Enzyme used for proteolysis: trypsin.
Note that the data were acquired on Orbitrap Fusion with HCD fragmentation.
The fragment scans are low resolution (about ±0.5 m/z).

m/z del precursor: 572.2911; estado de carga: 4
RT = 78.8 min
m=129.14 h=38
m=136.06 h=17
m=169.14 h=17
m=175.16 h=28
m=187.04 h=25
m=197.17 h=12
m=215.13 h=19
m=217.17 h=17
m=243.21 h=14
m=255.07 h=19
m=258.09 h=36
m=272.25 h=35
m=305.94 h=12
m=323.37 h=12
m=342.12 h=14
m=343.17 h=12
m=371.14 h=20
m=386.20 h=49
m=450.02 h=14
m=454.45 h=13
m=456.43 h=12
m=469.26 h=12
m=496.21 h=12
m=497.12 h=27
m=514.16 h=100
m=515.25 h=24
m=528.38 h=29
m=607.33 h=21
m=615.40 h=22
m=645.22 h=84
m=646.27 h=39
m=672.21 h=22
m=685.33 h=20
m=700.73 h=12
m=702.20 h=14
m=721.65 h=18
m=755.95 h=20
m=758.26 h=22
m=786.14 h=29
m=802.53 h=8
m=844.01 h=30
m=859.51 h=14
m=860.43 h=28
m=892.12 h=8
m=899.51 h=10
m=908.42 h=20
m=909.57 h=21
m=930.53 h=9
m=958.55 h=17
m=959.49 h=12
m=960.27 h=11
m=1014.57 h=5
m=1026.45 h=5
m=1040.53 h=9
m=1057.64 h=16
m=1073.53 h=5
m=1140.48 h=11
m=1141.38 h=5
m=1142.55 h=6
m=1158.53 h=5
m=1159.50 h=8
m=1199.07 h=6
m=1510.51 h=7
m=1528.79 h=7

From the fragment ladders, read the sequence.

For the precursor at m/z 572.2911 in charge state 4+, the neutral mass is 2285.135 Da.

y series, read from the C-terminus, beginning at water plus a proton (19.018):
y1 175.16: +156.14 = R
y2 272.25: +97.09 = P
y3 386.20: +113.95 = N
y4 514.16: +127.96 = K/Q
y5 645.22: +131.06 = M
y6 758.26: +113.04 = L/I
y7 859.51: +101.25 = T
y9 1057.64: +198.13 = possibly P + T, or V + V (order not shown)
Last y -> MH+ (whole peptide): 1228.50 = a stretch of undetermined residues

For the b series, read from the N-terminus and start from a proton (1.007):
b 129.14: +128.13 = possibly K/Q, or A + G (order not shown)
b 258.09: +128.95 = E
b 371.14: +113.05 = L/I
b 1073.53: +702.39 = a stretch of undetermined residues
b 1528.79: +455.26 = a stretch of undetermined residues

Joining the ladders at b 1073.53 and y 1057.64: 155.98 = R

So far the sequence reads <gap 128.13>EL<gap 702.39>R<gap 198.13>TLM(K/Q)NPR, with masses in place of the unread parts. Each L may be isoleucine.

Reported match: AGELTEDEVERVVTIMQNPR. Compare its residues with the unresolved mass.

The gap of 128.13 is AG, calculated 128.059.
The gap of 702.39 is TEDEVE, calculated 702.271.
The gap of 198.13 is VV, calculated 198.137.
Its calculated mass is 2285.132 Da, and the precursor gives 2285.135.

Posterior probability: 99%
Explained peaks: 129.14: b2, 175.16: y1, 255.07: y2-NH3, 258.09: b3, 272.25: y2, 323.37: y5^2, 371.14: b4, 386.20: y3, 496.21: y4-H2O, 514.16: y4, 515.25: y4 iso1, 528.38: b10-H2O^2, 607.33: y10^2, 615.40: b11^2, 645.22: y5, 646.27: y5 iso1, 672.21: y11^2, 721.65: y12^2, 755.95: b14-H2O^2, 758.26: y6, 786.14: y13^2, 859.51: y7, 908.42: y15^2, 958.55: y8 or y16^2, 1040.53: y9-NH3, 1057.64: y9, 1073.53: b10, 1528.79: b14